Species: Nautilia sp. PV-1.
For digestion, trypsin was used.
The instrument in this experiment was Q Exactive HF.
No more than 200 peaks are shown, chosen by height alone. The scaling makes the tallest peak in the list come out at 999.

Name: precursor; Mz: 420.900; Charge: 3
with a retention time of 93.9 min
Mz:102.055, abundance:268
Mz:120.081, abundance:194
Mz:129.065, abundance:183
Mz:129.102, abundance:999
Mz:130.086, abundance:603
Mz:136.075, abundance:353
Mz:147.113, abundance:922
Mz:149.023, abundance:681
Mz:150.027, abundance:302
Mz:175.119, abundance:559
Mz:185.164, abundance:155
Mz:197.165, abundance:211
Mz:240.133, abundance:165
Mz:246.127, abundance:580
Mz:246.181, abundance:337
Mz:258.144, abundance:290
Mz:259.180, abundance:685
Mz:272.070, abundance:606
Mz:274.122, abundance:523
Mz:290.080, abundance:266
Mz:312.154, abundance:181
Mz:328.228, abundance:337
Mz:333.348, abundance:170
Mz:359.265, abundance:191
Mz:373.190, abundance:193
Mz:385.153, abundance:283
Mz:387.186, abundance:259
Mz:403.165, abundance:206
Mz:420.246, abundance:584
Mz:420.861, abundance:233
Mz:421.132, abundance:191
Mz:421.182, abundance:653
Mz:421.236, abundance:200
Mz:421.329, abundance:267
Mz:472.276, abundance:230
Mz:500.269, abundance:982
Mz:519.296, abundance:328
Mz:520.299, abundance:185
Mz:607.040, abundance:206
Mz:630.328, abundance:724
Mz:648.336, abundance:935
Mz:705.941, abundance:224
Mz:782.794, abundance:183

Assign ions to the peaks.
ion	m/z
immonium E	102.055
y1-H2O	129.102
y1-NH3	130.086
y1	147.113
b2-H2O	240.133
internal C[Carbamidomethyl]L-CO	246.127
y2	246.181
b2	258.144
internal EC[Carbamidomethyl]-H2O	272.070
internal C[Carbamidomethyl]L	274.122
internal EC[Carbamidomethyl]	290.080
y3	359.265
internal C[Carbamidomethyl]LV	373.190
internal LEC[Carbamidomethyl]-H2O	385.153
b3	387.186
internal LEC[Carbamidomethyl]	403.165
a4	472.276
b4	500.269
y4	519.296
y4 M+1	520.299
y5-H2O	630.328
y5	648.336

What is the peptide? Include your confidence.
KEEILEC[Carbamidomethyl]LVK - almost certain, 99%